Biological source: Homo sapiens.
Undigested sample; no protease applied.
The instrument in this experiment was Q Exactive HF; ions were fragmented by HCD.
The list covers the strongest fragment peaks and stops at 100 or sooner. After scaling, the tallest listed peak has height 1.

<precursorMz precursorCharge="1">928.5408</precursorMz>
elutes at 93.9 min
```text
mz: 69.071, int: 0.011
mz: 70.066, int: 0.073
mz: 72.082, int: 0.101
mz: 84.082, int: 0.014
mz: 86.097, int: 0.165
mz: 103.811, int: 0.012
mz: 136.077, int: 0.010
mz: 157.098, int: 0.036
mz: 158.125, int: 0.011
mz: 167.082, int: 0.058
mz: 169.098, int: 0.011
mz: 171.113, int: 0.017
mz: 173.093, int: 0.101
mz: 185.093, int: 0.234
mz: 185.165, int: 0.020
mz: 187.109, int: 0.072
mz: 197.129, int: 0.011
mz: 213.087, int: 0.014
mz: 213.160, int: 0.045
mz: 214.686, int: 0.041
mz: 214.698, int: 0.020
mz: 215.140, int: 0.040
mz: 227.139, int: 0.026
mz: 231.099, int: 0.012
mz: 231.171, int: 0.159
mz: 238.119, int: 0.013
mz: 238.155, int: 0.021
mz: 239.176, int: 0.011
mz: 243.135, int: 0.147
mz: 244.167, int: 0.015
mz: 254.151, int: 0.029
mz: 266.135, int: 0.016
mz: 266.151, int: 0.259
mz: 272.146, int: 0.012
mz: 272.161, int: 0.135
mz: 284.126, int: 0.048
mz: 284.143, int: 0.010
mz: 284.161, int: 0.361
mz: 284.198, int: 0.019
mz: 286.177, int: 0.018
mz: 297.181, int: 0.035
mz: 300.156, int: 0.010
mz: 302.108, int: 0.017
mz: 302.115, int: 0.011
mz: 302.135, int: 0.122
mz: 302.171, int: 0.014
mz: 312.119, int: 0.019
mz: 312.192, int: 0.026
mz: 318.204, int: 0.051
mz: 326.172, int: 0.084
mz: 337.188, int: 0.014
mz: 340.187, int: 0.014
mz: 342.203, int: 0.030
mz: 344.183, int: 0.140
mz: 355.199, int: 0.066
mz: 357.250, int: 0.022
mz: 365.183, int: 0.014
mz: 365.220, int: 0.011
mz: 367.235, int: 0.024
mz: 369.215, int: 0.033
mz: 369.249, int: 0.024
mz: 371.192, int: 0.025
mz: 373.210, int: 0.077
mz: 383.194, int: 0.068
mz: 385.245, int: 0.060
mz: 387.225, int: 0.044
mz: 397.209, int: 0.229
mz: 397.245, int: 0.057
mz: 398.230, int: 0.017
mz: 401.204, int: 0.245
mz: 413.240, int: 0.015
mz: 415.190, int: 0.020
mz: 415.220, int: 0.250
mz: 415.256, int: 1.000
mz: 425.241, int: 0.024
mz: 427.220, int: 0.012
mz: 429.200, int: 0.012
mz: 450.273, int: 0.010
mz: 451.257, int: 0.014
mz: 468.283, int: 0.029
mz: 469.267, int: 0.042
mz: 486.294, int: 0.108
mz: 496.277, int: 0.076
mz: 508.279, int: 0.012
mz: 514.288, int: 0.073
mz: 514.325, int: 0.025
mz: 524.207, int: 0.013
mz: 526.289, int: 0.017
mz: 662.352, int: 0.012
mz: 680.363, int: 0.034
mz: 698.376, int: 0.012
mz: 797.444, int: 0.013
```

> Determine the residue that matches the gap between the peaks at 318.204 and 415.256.
The interval measures 97.052 and matches proline (P), residue mass 97.053.

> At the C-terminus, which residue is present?
L/I (leucine or isoleucine).

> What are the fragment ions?
231.171: y2 +VL; 318.204: y3 +S; 415.256: y4 +P; 514.325: y5 +V; 243.135: b2 +IE; 344.183: b3 +T; 415.220: b4 +A; 514.288: b5 +V; 698.376: b7 +PS; 797.444: b8 +V; 213.160: y2-H2O; 397.245: y4-H2O; 397.209: b4-H2O; 496.277: b5-H2O; 680.363: b7-H2O; 215.140: a2; 387.225: a4; 486.294: a5; 157.098: int(PS-CO); 167.082: int(PS-H2O); 169.098: int(SV-H2O); 171.113: int(AV); 173.093: int(TA); 185.093: int(PS); 187.109: int(SV); 197.129: int(VP); 213.087: int(ET-H2O); 231.099: int(ET); 254.151: int(TAV-H2O); 266.151: int(VPS-H2O); 272.161: int(TAV); 284.126: int(ETA-H2O); 284.161: int(VPS); 302.135: int(ETA); 355.199: int(AVPS); 369.215: int(TAVP); 401.204: int(ETAV); 70.066: immonium P; 72.082: immonium V; 86.097: immonium L/I

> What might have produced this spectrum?
IETAVPSVL
Confidence: secure

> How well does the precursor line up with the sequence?
The error is +6.3 ppm relative to the theoretical m/z of 928.5350.

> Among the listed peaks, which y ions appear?
y2, y3, y4 and y5.

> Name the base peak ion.
The m/z 415.256 peak is y4, meaning the last 4 residues (PSVL), charge 1+.

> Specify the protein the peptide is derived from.
Exportin-6 (XPO6, Q96QU8), residues 605 to 613.